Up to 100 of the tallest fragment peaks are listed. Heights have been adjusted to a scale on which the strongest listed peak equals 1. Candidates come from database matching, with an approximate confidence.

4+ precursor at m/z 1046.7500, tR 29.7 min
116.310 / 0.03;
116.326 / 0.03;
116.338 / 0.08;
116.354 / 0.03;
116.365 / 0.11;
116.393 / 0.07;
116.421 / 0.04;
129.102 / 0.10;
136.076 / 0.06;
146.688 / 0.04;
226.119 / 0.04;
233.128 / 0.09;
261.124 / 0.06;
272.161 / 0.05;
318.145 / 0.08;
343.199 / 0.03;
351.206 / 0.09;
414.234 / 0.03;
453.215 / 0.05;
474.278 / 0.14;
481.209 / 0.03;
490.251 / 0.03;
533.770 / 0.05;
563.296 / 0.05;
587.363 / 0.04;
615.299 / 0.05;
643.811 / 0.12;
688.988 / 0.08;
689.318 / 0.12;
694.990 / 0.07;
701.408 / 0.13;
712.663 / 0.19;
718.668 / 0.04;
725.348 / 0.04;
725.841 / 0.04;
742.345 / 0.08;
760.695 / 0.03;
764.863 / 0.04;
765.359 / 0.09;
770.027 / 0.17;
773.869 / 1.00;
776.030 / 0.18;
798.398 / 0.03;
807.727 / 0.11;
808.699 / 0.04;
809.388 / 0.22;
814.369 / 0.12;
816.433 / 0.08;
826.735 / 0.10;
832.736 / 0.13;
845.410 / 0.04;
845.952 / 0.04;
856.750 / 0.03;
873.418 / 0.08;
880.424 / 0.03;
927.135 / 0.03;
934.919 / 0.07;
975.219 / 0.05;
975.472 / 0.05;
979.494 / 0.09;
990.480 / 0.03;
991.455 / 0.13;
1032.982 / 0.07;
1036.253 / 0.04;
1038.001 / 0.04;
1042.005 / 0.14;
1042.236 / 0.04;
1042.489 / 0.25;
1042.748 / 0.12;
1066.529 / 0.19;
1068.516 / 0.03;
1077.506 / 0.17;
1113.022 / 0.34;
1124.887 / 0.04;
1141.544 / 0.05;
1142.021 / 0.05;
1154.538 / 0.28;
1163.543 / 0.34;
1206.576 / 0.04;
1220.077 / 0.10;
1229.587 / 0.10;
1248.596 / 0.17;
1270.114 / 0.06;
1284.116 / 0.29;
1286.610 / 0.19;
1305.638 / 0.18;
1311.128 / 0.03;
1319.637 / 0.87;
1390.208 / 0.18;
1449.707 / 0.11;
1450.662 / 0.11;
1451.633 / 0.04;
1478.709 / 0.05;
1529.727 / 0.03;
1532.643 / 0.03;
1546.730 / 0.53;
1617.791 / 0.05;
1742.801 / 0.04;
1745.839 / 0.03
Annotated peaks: 129.102 (y1-H2O), 136.076 (Imm-Y), 233.128 (int PY-CO), 261.124 (int PY), 272.161 (int TLG), 318.145 (int PYG), 343.199 (int ATLG), 351.206 (y6++), 474.278 (y4), 481.209 (int PYGY), 490.251 (y8++), 533.770 (y9++), 587.363 (y5), 615.299 (y10++), 643.811 (y11++), 694.990 (b19+++), 701.408 (y6), 718.668 (b20+++), 725.348 (y12++), 742.345 (b21+++), 764.863 (y13-H2O++), 765.359 (y13-NH3++), 773.869 (y13++), 776.030 (b22+++), 809.388 (y14++), 814.369 (b8), 816.433 (y7), 832.736 (b24+++), 873.418 (y16++), 934.919 (b17++), 979.494 (y8), 991.455 (b18++), 1032.982 (b19-H2O++), 1042.236 (prec-H2O++++), 1042.489 (prec-NH3++++), 1042.748 (prec-NH3++++ iso1), 1066.529 (y9), 1077.506 (b20++), 1113.022 (b21++), 1154.538 (b22-H2O++), 1163.543 (b22++), 1220.077 (b23++), 1229.587 (y10), 1248.596 (b24++), 1284.116 (b25++), 1286.610 (y11), 1311.128 (b26-NH3++), 1319.637 (b26++), 1449.707 (b28++), 1451.633 (b14-H2O), 1529.727 (y13-NH3), 1546.730 (y13), 1617.791 (y14), 1745.839 (y16)
Top candidate: GTEPARSDSFSYNGRNELTAATLGAAPYGYSYDNIGNRK 99%
Modifications: none
Calculated monoisotopic mass: 4182.9631 Da
Bond coverage: 20 of 38
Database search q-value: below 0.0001
Order not fixed by the main ion series: G1-D8, S9-E17, G36-K39

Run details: The origin of the sample is Akkermansia muciniphila ATCC BAA-835. Conditions of this sample: strain: MucT (ATCC BAA-835); material: cells; medium: basal medium; treatment: vehicle control; time: 12 h. Enzyme used for proteolysis: trypsin. Fragmentation was carried out by HCD, with Orbitrap Exploris 480 as the instrument.